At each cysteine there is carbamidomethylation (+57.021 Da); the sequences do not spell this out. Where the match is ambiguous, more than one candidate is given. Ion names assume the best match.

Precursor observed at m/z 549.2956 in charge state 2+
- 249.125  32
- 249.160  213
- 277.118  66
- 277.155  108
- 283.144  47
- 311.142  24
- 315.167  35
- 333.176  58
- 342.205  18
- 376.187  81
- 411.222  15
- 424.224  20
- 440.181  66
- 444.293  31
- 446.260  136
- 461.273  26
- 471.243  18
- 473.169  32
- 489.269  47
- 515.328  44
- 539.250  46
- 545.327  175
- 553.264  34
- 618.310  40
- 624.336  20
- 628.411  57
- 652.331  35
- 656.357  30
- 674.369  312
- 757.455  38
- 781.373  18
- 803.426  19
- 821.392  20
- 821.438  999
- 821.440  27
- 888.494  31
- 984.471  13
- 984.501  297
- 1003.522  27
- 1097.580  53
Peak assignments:
  249.125 internal FE-CO
  249.160 a2
  277.118 internal FE
  277.155 b2
  315.167 y3-H2O
  333.176 y3
  376.187 internal FEV
  411.222 y7^2+
  424.224 b3
  440.181 internal YFE
  446.260 y4
  471.243 internal EVIE
  489.269 internal FEVI
  539.250 internal YFEV
  545.327 y5
  553.264 b4
  624.336 a5
  652.331 b5
  656.357 y6-H2O
  674.369 y6
  803.426 y7-H2O
  821.440 y7
  984.501 y8
  1097.580 parent
ID: IYFEVIEGK
How sure: 99%
Modifications: none; Chemical formula: C53H80N10O15; Precursor error: -3.5 ppm; Bond coverage: 6 of 8; From protein: Type II toxin-antitoxin system RelE/ParE family toxin (Amuc_0462, B2UNI8); Protein positions: 64-72; Observed mass: 1096.577 Da; Order not shown by the fragments: E7-K9

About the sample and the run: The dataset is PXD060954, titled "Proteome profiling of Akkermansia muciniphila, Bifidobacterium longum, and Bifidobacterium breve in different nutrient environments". The sample derives from Akkermansia muciniphila ATCC BAA-835. Sample conditions: strain: ATCC BAA-835; treatment: monoculture; medium: BHI base medium; material: cell pellet; time: 24 h. Proteins were digested with trypsin. The instrument used was timsTOF Pro.